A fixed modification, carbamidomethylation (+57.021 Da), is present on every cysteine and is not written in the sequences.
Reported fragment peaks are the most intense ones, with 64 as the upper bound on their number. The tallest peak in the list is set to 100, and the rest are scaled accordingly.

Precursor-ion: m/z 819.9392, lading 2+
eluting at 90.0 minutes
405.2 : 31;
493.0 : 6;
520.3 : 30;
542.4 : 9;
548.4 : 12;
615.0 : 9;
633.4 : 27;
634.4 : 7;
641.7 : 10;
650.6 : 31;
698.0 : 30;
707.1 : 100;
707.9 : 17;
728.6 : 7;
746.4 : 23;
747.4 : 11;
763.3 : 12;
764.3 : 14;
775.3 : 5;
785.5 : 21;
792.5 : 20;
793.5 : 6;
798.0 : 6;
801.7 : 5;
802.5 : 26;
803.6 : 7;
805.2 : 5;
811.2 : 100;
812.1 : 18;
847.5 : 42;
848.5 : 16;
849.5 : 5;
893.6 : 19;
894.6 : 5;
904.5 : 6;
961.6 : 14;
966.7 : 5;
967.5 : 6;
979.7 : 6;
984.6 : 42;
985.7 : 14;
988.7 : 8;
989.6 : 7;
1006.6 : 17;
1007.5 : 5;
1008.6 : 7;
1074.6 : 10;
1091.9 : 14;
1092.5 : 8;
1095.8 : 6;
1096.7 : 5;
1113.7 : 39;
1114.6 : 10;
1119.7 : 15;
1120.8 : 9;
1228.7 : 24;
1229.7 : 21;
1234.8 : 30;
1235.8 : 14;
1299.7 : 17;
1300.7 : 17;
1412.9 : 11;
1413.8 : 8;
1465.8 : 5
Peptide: LIIADEHTLLDTER, 0.99
Calculated monoisotopic mass: 1637.8625 Da
Intensity explained: 77%
Cleavages seen: 10 of 13
Measured neutral mass: 1637.864 Da
Order not fixed by the main ion series: T12-R14
Peak identities: 405.2 y3 +TER, 520.3 y4 +D, 633.4 y5 +L, 746.4 y6 +L, 847.5 y7 +T, 984.6 y8 +H, 493.0 y8^2, 1113.7 y9 +E, 1228.7 y10 +D, 615.0 y10^2, 1299.7 y11 +A, 650.6 y11^2, 1412.9 y12 +I, 707.1 y12^2, 792.5 b7, 893.6 b8 +T, 1006.6 b9 +L, 1119.7 b10 +L, 1234.8 b11 +D, 728.6 y6-H2O, 966.7 y8-H2O, 967.5 y8-NH3, 548.4 y9-H2O^2, 698.0 y12-H2O^2, 988.7 b9-H2O, 811.2 precursor-H2O^2, 634.4 y5 iso1, 747.4 y6 iso1, 793.5 b7 iso1, 848.5 y7 iso1, 894.6 b8 iso1, 985.7 y8 iso1, 1007.5 b9 iso1, 1114.6 y9 iso1, 1120.8 b10 iso1, 1229.7 y10 iso1, 1235.8 b11 iso1, 1300.7 y11 iso1, 1413.8 y12 iso1

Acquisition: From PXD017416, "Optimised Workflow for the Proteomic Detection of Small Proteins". The sample was taken from Bacillus subtilis subsp. subtilis str. 168. The digesting enzyme was trypsin. These are CID spectra. Fragment masses are of low resolution, good to about 0.5 m/z.